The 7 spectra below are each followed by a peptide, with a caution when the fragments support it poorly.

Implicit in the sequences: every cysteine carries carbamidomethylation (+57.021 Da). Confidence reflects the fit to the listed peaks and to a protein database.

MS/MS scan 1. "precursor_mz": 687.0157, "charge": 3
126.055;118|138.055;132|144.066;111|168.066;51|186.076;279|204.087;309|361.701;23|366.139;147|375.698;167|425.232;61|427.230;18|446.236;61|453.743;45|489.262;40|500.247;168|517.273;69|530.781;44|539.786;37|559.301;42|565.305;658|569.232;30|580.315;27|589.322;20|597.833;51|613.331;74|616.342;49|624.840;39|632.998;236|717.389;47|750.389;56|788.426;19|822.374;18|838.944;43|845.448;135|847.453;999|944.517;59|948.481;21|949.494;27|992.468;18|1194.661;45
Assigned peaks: y4 = 446.236, y5 = 517.273, y6 = 616.342, y7 = 717.389, y8 = 788.426, y9 = 845.448, y10 = 944.517, y12 = 1194.661, y12²⁺ = 597.833, b4 = 500.247, b5 = 613.331, b6 = 750.389, b6²⁺ = 375.698, b7²⁺ = 425.232, b8²⁺ = 453.743, b9²⁺ = 489.262, b10²⁺ = 539.786, b11²⁺ = 589.322, b12²⁺ = 624.840, b10-H2O²⁺ = 530.781, b11-H2O²⁺ = 580.315, HexNAc fragment = 138.055, HexNAc fragment = 144.066, HexNAc-2H2O = 168.066, HexNAc-H2O = 186.076, HexNAc = 204.087, HexHexNAc = 366.139, Y0³⁺ = 565.305, Y1³⁺ = 632.998, Y0²⁺ = 847.453
Call: RVEDLHVGATVAPSSR plus O-linked sugar of composition HexNAc1Hex1 (+365.132 Da), site not determined
Probability: 90%

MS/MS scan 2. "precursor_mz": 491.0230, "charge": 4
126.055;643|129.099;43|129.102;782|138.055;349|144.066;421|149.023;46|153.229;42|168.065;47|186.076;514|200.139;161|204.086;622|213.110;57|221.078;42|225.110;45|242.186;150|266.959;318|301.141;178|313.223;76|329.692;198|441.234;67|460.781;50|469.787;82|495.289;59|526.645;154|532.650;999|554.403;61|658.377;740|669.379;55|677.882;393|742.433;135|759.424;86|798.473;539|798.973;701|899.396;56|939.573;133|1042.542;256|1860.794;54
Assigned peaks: nothing assigned
Call: unassigned

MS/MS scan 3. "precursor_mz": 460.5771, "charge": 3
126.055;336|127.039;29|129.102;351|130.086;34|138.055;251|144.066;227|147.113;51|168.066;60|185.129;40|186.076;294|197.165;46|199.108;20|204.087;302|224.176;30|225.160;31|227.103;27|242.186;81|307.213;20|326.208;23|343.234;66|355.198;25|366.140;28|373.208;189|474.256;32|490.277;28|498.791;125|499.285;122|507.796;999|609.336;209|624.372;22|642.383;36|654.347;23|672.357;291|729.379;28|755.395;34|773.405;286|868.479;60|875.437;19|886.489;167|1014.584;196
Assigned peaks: y1 = 147.113, y3 = 373.208, y4 = 474.256, y6 = 672.357, y7 = 773.405, y8 = 886.489, b2 = 242.186, b3 = 343.234, b6 = 642.383, b8 = 868.479, y1-H2O = 129.102, y1-NH3 = 130.086, y3-H2O = 355.198, y6-H2O = 654.347, y7-H2O = 755.395, b2-H2O = 224.176, b2-NH3 = 225.160, b3-NH3 = 326.208, b6-H2O = 624.372, HexNAc fragment = 138.055, HexNAc fragment = 144.066, HexNAc-2H2O = 168.066, HexNAc-H2O = 186.076, HexNAc = 204.087, HexHexNAc = 366.140, Y0²⁺ = 507.796, Y1²⁺ = 609.336, Y0 = 1014.584, internal TP = 199.108, internal PE = 227.103
Call: KLTPTTPEK and O-linked sugar of composition HexNAc1Hex1 (+365.132 Da), position not fixed by the fragments
Probability: 90%

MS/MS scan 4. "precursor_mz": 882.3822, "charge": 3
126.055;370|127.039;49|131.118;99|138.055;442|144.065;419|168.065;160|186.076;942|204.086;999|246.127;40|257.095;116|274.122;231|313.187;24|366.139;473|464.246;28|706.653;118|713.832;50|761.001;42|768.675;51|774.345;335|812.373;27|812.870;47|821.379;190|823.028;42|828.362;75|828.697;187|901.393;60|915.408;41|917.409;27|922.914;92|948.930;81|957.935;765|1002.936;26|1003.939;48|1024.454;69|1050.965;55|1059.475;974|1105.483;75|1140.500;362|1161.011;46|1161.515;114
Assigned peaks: nothing assigned
Call: no confident match

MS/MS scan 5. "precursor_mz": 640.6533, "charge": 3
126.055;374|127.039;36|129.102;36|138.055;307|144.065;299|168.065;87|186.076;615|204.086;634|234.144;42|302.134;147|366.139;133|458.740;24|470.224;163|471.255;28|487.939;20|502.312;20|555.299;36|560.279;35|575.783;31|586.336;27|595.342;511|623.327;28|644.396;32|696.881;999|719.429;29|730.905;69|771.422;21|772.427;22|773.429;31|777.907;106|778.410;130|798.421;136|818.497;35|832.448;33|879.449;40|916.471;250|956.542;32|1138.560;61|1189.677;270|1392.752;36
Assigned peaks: nothing assigned
Call: unidentified

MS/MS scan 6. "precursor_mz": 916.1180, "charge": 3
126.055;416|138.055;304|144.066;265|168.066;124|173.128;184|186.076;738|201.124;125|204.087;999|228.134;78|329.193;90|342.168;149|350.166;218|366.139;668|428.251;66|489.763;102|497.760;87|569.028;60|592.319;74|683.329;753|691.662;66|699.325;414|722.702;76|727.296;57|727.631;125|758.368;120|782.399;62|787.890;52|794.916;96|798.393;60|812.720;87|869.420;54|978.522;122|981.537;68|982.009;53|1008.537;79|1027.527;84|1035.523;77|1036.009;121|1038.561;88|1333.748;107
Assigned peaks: nothing assigned
Call: no reliable match

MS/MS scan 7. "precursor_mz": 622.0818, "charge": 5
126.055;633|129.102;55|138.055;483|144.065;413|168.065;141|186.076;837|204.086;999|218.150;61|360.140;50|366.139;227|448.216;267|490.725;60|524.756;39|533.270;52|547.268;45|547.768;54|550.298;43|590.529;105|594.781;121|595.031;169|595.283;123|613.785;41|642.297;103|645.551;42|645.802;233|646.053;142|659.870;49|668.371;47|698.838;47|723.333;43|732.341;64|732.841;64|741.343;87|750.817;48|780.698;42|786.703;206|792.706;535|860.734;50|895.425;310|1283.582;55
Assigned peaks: nothing assigned
Call: none found

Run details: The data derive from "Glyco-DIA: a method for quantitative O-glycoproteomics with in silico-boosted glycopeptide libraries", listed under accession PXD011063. Sampled organism(s): Homo sapiens. Serum digested with trypsin after RapiGest, reduction and alkylation; C18 cleanup; neuraminidase desialylation; Jacalin lectin weak affinity chromatography for T/Tn glycopeptides; high-pH fractionation; Orbitrap Fusion HCD DDA. Experimental condition: material: serum; depletion: top 12 abundant proteins depleted; extract: Jacalin lectin enrichment (T/Tn glycopeptides), high-pH fractionated. The digestion used trypsin. Mass spectrometer: Orbitrap Fusion. Fragmentation method: HCD.